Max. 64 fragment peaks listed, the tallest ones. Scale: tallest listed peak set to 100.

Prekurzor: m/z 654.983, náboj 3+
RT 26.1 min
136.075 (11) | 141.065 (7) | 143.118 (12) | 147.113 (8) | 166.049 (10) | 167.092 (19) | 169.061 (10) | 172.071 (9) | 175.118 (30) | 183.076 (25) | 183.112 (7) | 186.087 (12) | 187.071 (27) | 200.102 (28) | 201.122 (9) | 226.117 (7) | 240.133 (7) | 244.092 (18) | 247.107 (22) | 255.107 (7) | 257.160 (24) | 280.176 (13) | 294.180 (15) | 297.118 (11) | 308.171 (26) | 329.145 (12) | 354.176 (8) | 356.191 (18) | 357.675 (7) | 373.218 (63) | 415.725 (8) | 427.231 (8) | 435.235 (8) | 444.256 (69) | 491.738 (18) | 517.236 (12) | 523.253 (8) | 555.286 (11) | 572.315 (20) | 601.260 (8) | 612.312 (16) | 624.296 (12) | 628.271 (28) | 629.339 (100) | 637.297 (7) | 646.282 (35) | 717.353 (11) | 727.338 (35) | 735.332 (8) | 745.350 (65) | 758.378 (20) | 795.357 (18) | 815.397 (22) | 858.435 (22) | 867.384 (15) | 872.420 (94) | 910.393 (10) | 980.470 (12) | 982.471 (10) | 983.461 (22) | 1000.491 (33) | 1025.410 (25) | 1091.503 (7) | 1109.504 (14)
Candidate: [Carbamidomethyl]-EVYMGNVIQGGEGQAPTR [0.90]
Modified residues: carbamidomethylation on the N-terminus
Chemical formula: C82H131N25O29S
Share of listed intensity explained: 49%
Observed mass: 1961.927 Da
Residues whose order the peaks leave open: V2-Q9, P16-T17
Annotation:
136.075 (11) [immonium Y] | 141.065 (7) [?] | 143.118 (12) [?] | 147.113 (8) [?] | 166.049 (10) [?] | 167.092 (19) [?] | 169.061 (10) [?] | 172.071 (9) [int. GN] | 175.118 (30) [y1] | 183.076 (25) [?] | 183.112 (7) [?] | 186.087 (12) [int. QG] | 187.071 (27) [b1] | 200.102 (28) [int. QA] | 201.122 (9) [?] | 226.117 (7) [?] | 240.133 (7) [?] | 244.092 (18) [int. GGE] | 247.107 (22) [?] | 255.107 (7) [?] | 257.160 (24) [?] | 280.176 (13) [?] | 294.180 (15) [?] | 297.118 (11) [?] | 308.171 (26) [?] | 329.145 (12) [?] | 354.176 (8) [int. GQAP] | 356.191 (18) [y3-17] | 357.675 (7) [?] | 373.218 (63) [y3] | 415.725 (8) [?] | 427.231 (8) [y4-17] | 435.235 (8) [?] | 444.256 (69) [y4] | 491.738 (18) [y10-18(2+)] | 517.236 (12) [?] | 523.253 (8) [?] | 555.286 (11) [y5-17] | 572.315 (20) [y5] | 601.260 (8) [?] | 612.312 (16) [y6-17] | 624.296 (12) [?] | 628.271 (28) [?] | 629.339 (100) [y6] | 637.297 (7) [?] | 646.282 (35) [?] | 717.353 (11) [?] | 727.338 (35) [?] | 735.332 (8) [?] | 745.350 (65) [?] | 758.378 (20) [y7] | 795.357 (18) [?] | 815.397 (22) [y8] | 858.435 (22) [?] | 867.384 (15) [?] | 872.420 (94) [y9] | 910.393 (10) [?] | 980.470 (12) [?] | 982.471 (10) [y10-18] | 983.461 (22) [y10-17] | 1000.491 (33) [?] | 1025.410 (25) [?] | 1091.503 (7) [?] | 1109.504 (14) [?]

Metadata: Sample details: genotype: wild type. The proteins were cleaved with trypsin. Fragmentation used: HCD.